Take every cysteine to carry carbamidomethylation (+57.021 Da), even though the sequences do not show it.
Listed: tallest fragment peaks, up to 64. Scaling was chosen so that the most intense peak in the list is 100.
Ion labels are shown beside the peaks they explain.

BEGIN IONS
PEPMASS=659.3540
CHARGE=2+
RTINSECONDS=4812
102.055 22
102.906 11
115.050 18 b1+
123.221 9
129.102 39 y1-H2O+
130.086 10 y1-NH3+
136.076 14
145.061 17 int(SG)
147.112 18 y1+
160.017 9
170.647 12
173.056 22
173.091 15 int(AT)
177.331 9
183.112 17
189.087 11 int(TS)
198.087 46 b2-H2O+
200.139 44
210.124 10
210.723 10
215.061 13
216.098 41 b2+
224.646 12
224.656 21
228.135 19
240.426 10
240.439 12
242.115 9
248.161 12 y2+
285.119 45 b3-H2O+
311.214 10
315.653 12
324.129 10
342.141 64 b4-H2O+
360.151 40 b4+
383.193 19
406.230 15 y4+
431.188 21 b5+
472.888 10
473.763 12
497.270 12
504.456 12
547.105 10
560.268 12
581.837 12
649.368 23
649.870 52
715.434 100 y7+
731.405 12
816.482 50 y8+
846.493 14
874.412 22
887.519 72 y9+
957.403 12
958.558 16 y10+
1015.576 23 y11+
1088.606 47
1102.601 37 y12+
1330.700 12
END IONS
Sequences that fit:
1. (carb)-ATSGAATPVIASTK (prob. 0.99)
Formula: C55H96N16O21; Calculated monoisotopic mass: 1316.6936 Da; Precursor mass error: -0.1 ppm; Explained intensity: 54%; Bonds covered: 10 of 13; Protein's organism: Homo sapiens

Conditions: Sample origin: Homo sapiens. Sample conditions: material: cells; strain: 143B.TK- and its rho0 derivative (mixed); method: SILAC labelling, Q Exactive; silac mix: rho0 cells versus parental 143B.TK- cells. Digestion enzyme: trypsin. Fragmentation was carried out by HCD.